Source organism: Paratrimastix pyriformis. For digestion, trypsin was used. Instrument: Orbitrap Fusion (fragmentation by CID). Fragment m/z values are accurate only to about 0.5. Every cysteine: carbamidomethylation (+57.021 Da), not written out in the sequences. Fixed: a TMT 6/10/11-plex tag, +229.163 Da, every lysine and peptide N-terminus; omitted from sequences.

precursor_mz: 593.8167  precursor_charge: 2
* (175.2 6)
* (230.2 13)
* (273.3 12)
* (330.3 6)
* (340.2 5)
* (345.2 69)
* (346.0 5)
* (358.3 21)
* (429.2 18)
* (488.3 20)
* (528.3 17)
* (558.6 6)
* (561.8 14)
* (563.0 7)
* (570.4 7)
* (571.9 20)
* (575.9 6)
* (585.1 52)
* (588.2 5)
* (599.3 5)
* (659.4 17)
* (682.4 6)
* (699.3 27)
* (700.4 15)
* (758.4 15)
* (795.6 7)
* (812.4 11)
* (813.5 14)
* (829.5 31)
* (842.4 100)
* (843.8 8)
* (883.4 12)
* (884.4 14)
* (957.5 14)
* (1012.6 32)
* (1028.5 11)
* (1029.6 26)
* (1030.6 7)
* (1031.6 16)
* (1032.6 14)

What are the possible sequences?
DPQELAER, 99%

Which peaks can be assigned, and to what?
175.2 y1
345.2 b1
488.3 y4
570.4 b3
585.1 p-H2O++
599.3 y5-H2O
682.4 b4-NH3
699.3 b4
700.4 b4 M+1
812.4 b5
842.4 y7
883.4 b6
1012.6 b7

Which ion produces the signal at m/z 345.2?
m/z 345.2 is identified as b1, representing the first residue (D), charge 1+.

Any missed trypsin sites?
None present.